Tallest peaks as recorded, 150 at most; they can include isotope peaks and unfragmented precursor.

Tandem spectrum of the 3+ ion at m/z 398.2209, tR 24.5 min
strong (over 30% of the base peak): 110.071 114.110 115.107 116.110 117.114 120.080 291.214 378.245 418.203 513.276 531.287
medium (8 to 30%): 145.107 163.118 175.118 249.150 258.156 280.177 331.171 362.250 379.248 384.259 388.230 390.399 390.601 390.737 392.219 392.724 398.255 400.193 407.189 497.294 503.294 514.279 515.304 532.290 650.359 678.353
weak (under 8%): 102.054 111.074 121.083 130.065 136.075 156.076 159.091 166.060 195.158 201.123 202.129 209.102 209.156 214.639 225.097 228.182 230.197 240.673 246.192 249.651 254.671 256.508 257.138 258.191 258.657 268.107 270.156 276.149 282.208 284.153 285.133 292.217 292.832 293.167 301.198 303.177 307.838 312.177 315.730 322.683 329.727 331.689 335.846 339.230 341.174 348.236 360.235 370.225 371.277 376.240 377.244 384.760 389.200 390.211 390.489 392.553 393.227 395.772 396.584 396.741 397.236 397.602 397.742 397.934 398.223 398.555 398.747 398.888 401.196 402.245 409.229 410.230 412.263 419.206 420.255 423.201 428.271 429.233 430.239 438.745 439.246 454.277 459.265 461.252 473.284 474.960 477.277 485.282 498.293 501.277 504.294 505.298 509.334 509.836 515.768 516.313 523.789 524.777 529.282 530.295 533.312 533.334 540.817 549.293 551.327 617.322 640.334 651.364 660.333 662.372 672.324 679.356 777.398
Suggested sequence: [+144.1021]-GESLFHSK[+144.1021], probability 99%
Modifications: an iTRAQ 4-plex tag on the N-terminus and an iTRAQ 4-plex tag on K8
Formula: C48[13C]6H85N13[15N]2O15
Precursor error: -6.9 ppm
Matched intensity: 70%
Cleavages seen: 7 of 7
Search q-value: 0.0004
Order taken from the database: none
Peak assignments: 102.054 (imm. E); 110.071 (imm. H); 111.074 (imm. H iso1); 114.110 (reporter); 115.107 (reporter); 116.110 (reporter); 117.114 (reporter); 120.080 (imm. F); 121.083 (imm. F iso1); 145.107 (cleaved tag); 201.123 (internal SL); 202.129 (b1); 225.097 (internal HS); 249.150 (y3-H2O^2); 249.651 (y3-H2O^2 iso1); 257.138 (internal FH-CO); 258.156 (y3^2); 258.657 (y3^2 iso1); 285.133 (internal FH); 291.214 (y1); 292.217 (y1 iso1); 303.177 (a2); 322.683 (y4-H2O^2); 331.171 (b2); 331.689 (y4^2); 360.235 (y2-H2O); 378.245 (y2); 379.248 (y2 iso1); 388.230 (y5^2); 390.211 (a3); 392.219 (p-H2O^3); 392.553 (p-H2O^3 iso1); 398.223 (p^3); 398.555 (p^3 iso1); 398.888 (p^3 iso2); 400.193 (b3-H2O); 401.196 (b3-H2O iso1); 418.203 (b3); 419.206 (b3 iso1); 497.294 (y3-H2O); 498.293 (y3-H2O iso1); 503.294 (a4); 504.294 (a4 iso1); 513.276 (b4-H2O); 514.279 (b4-H2O iso1); 515.304 (y3); 531.287 (b4); 532.290 (b4 iso1); 650.359 (a5); 651.364 (a5 iso1); 662.372 (y4); 678.353 (b5); 679.356 (b5 iso1)

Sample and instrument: The sample was obtained from Homo sapiens. Sample conditions: strain: HCT116; material: cells; health: colorectal cancer; itraq mix: metastatic clone (116, 117) vs non-metastatic parent clone (114, 115). Protease used: trypsin. Measured on LTQ Orbitrap Velos.